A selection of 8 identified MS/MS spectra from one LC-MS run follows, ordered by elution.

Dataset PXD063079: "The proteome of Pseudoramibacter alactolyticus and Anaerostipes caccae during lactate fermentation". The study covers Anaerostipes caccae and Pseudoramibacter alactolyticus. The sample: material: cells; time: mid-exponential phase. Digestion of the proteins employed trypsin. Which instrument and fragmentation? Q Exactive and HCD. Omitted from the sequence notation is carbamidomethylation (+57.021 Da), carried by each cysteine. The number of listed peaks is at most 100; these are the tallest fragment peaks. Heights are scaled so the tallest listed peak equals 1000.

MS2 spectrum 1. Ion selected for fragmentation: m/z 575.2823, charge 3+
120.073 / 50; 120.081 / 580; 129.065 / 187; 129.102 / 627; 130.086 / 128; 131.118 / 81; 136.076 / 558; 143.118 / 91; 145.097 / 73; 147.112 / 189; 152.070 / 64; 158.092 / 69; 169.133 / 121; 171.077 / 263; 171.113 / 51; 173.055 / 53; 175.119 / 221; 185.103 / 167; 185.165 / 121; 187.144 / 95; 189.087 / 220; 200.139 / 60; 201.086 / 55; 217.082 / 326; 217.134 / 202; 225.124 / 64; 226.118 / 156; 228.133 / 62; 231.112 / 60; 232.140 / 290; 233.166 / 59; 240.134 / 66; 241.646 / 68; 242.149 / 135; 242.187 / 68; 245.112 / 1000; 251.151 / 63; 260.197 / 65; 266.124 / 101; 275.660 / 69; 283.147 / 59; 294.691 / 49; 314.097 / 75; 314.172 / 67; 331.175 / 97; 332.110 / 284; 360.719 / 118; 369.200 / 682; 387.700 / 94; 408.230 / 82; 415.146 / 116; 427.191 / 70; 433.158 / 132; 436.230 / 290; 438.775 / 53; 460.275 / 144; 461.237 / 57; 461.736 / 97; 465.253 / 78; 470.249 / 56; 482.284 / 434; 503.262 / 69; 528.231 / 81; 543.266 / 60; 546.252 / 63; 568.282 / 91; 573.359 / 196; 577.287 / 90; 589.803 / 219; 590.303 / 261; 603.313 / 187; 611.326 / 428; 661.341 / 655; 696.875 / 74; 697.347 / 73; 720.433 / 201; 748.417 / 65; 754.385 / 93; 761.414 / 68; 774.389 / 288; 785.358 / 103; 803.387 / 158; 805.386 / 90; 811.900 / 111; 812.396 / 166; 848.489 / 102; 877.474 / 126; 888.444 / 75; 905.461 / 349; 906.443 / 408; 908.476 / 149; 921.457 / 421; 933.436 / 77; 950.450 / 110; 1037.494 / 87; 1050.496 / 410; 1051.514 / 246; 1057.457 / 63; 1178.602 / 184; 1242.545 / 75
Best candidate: TDDTIKEFYEIHGR, probability 0.99
Species: Anaerostipes caccae; Observed mass: 1722.825 Da
Annotated peaks: 175.119 = y1, 232.140 = y2, 369.200 = y3, 185.103 = y3(2+), 482.284 = y4, 241.646 = y4(2+), 611.326 = y5, 774.389 = y6, 387.700 = y6(2+), 921.457 = y7, 461.237 = y7(2+), 1050.496 = y8, 1178.602 = y9, 589.803 = y9(2+), 696.875 = y11(2+), 754.385 = y12(2+), 811.900 = y13(2+), 217.082 = b2, 332.110 = b3, 433.158 = b4, 803.387 = b7, 950.450 = b8, 1242.545 = b10, 158.092 = y1-NH3, 465.253 = y4-NH3, 314.097 = b3-H2O, 415.146 = b4-H2O, 528.231 = b5-H2O, 785.358 = b7-H2O, 933.436 = b8-NH3, 189.087 = a2, 242.187 = IK internal, 251.151 = IH internal, 120.081 = imm F, 136.076 = imm Y, 590.303 = y9(2+) iso1, 812.396 = y13(2+) iso1

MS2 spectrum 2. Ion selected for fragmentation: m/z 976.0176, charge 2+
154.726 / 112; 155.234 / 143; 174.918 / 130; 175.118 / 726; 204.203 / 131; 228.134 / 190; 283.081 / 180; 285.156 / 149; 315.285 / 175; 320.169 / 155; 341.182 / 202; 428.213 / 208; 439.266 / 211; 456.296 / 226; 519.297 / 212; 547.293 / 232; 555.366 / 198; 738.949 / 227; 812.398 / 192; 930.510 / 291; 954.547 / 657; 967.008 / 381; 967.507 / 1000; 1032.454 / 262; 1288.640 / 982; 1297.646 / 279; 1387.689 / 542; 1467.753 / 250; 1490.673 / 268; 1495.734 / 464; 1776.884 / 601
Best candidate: VGLNYVSCSPYRVPIAR, probability 0.90
Species: Anaerostipes caccae; Observed mass: 1950.021 Da
Annotated peaks: 175.118 = y1, 456.296 = y4, 555.366 = y5, 547.293 = b5, 1495.734 = b13, 1776.884 = b16, 439.266 = y4-NH3, 954.547 = y8-NH3, 1288.640 = y11-NH3, 1387.689 = y12-NH3, 519.297 = a5, 1467.753 = a13, 967.008 = p-H2O(2+), 967.507 = p-NH3(2+), 228.134 = LN internal, 285.156 = GLN internal

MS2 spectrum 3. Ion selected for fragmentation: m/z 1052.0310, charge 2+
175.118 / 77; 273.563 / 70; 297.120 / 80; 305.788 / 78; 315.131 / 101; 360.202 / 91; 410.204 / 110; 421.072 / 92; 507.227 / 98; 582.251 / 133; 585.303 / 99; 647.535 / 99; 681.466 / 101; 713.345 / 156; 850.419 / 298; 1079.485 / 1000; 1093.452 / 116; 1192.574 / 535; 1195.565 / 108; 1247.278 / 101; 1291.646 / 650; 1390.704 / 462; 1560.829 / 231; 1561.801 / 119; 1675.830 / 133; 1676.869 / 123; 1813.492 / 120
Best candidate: EQGIDGLVVIGGDGSFQGAQR, probability 0.90
Species: Anaerostipes caccae; Observed mass: 2102.047 Da
Annotated peaks: 175.118 = y1, 850.419 = y8, 1079.485 = y11, 1192.574 = y12, 1291.646 = y13, 1390.704 = y14, 1560.829 = y16, 1675.830 = y17, 315.131 = b3, 713.345 = b7, 297.120 = b3-H2O, 410.204 = b4-H2O, 582.251 = b6-H2O

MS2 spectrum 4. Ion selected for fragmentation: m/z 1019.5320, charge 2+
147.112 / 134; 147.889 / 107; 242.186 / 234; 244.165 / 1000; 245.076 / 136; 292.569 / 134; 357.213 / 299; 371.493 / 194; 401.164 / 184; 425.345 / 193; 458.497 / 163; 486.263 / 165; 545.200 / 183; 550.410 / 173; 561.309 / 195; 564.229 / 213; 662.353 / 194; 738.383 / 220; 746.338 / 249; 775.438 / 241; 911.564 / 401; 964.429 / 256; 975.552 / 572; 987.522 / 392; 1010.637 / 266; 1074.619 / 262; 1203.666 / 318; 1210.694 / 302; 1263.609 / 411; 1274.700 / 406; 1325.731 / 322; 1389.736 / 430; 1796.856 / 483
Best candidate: LKDEYDAEVTVLTM(+15.99)GLPK, probability 0.99
Species: Anaerostipes caccae; Observed mass: 2037.049 Da
Annotated peaks: 147.112 = y1, 244.165 = y2, 561.309 = y5, 662.353 = y6, 775.438 = y7, 975.552 = y9, 1074.619 = y10, 1203.666 = y11, 1274.700 = y12, 1389.736 = y13, 1796.856 = y16, 242.186 = b2, 357.213 = b3, 964.429 = b8, 1263.609 = b11, 1325.731 = y13-CH4SO, 746.338 = b6-H2O, 987.522 = p-CH4SO(2+), 245.076 = DE internal

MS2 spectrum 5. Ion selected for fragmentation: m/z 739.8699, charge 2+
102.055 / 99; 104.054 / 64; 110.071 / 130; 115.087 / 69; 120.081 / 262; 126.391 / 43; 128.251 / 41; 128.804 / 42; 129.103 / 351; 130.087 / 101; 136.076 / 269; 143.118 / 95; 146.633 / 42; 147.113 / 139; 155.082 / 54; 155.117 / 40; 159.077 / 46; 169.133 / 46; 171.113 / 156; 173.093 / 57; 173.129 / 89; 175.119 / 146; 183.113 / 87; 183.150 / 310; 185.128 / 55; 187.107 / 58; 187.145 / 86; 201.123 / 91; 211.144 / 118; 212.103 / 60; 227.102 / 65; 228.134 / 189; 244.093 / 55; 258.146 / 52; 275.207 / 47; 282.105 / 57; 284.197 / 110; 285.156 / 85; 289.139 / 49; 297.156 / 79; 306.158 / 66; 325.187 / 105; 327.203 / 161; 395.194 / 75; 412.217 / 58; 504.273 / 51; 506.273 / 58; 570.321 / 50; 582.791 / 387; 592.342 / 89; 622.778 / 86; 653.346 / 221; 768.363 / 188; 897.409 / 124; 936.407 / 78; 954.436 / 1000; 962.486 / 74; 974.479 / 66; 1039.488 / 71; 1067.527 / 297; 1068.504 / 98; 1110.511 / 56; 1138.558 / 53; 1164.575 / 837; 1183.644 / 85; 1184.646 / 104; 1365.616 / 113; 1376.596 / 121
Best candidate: ISNPLGEDFSIMR, probability 0.99
Species: Anaerostipes caccae; Observed mass: 1477.725 Da
Annotated peaks: 175.119 = y1, 306.158 = y2, 506.273 = y4, 653.346 = y5, 768.363 = y6, 897.409 = y7, 954.436 = y8, 1067.527 = y9, 1164.575 = y10, 582.791 = y10(2+), 201.123 = b2, 412.217 = b4, 936.407 = y8-H2O, 183.113 = b2-H2O, 297.156 = b3-H2O, 395.194 = b4-NH3, 173.129 = a2, 143.118 = LG-CO internal, 171.113 = LG internal, 183.150 = PL-CO internal, 211.144 = PL internal, 212.103 = NP internal, 325.187 = NPL internal, 102.055 = imm E, 104.054 = imm M, 120.081 = imm F

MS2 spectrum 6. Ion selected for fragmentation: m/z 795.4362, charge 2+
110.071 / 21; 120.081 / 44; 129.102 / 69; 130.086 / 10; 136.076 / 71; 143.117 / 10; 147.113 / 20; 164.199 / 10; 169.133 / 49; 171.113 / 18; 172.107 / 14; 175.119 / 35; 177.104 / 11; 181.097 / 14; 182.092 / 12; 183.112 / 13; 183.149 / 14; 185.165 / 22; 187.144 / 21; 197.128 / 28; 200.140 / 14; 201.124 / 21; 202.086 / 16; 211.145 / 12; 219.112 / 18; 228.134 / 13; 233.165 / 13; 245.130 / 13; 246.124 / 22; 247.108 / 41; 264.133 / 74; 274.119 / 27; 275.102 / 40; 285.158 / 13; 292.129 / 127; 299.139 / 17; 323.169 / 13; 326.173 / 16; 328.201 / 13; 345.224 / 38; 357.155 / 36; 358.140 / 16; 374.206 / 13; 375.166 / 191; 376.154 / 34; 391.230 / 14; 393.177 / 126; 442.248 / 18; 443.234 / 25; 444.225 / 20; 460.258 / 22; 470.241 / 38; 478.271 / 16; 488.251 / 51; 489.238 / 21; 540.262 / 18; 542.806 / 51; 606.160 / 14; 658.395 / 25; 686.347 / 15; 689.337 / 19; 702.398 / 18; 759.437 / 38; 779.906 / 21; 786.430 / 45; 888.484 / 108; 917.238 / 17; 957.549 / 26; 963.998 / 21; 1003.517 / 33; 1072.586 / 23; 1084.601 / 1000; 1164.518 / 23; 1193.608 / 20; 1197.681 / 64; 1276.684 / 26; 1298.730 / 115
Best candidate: QYTIPVETALEAVR, probability 0.99
Species: Anaerostipes caccae; Observed mass: 1588.858 Da
Annotated peaks: 175.119 = y1, 345.224 = y3, 658.395 = y6, 759.437 = y7, 888.484 = y8, 1084.601 = y10, 542.806 = y10(2+), 1197.681 = y11, 1298.730 = y12, 292.129 = b2, 393.177 = b3, 1003.517 = b9, 328.201 = y3-NH3, 274.119 = b2-H2O, 275.102 = b2-NH3, 375.166 = b3-H2O, 376.154 = b3-NH3, 488.251 = b4-H2O, 489.238 = b4-NH3, 264.133 = a2, 786.430 = p-H2O(2+), 143.117 = AV-CO internal, 169.133 = PV-CO internal, 171.113 = AV internal, 183.149 = IP-CO internal, 197.128 = PV internal, 211.145 = IP internal, 326.173 = PVE internal, 136.076 = imm Y

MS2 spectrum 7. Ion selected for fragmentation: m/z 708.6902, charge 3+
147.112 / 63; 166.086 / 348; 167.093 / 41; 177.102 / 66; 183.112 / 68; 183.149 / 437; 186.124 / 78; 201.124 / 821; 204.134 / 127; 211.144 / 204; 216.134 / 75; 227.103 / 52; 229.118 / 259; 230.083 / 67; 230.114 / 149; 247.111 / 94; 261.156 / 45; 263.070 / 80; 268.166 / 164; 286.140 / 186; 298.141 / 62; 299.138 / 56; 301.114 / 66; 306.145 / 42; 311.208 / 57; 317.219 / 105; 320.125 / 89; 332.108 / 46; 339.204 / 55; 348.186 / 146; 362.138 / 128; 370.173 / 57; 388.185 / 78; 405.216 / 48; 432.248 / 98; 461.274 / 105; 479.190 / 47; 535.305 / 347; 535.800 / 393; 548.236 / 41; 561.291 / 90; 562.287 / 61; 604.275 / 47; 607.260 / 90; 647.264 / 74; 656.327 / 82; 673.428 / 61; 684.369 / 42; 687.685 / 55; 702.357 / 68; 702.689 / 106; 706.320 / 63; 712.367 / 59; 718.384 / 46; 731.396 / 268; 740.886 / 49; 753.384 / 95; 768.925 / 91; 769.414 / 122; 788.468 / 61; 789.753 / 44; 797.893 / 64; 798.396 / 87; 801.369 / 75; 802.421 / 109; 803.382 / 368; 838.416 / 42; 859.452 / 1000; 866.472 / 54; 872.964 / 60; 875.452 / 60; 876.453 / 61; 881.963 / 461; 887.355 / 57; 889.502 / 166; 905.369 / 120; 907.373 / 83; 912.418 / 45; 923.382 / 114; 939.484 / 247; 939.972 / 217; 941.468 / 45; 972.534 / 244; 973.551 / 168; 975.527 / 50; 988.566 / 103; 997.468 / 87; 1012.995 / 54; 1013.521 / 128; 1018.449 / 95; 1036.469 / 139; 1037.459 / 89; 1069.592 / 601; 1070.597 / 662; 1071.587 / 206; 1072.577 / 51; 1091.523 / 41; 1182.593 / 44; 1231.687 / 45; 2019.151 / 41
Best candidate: VM(+15.99)DPETGFDKVTDLVLSGGK, probability 0.99
Species: Anaerostipes caccae; Observed mass: 2123.049 Da
Annotated peaks: 147.112 = y1, 204.134 = y2, 261.156 = y3, 348.186 = y4, 461.274 = y5, 673.428 = y7, 889.502 = y9, 988.566 = y10, 1231.687 = y12, 718.384 = y14(2+), 768.925 = y15(2+), 881.963 = y17(2+), 939.484 = y18(2+), 1012.995 = y19(2+), 247.111 = b2, 362.138 = b3, 186.124 = y2-H2O, 166.086 = y4-NH3(2+), 872.964 = y17-H2O(2+), 183.112 = b2-CH4SO, 298.141 = b3-CH4SO, 702.689 = p-H2O(3+)

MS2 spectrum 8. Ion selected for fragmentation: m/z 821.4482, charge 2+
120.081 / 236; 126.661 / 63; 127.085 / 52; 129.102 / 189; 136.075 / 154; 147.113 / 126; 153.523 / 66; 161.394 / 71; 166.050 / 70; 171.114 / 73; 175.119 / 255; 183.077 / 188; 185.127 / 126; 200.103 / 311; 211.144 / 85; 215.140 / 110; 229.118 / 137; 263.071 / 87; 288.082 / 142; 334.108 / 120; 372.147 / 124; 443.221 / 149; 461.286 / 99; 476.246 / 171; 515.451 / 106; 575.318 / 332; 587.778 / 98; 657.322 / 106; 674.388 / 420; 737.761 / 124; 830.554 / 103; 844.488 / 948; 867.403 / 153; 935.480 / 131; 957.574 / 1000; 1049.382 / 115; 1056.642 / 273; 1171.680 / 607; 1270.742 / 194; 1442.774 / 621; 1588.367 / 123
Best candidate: AQGDVDVLGLVVSVDR, probability 0.99
Species: Anaerostipes caccae; Observed mass: 1640.882 Da
Annotated peaks: 175.119 = y1, 476.246 = y4, 575.318 = y5, 674.388 = y6, 844.488 = y8, 957.574 = y9, 1056.642 = y10, 1171.680 = y11, 1270.742 = y12, 1442.774 = y14, 200.103 = b2, 372.147 = b4, 183.077 = b2-NH3, 171.114 = LG internal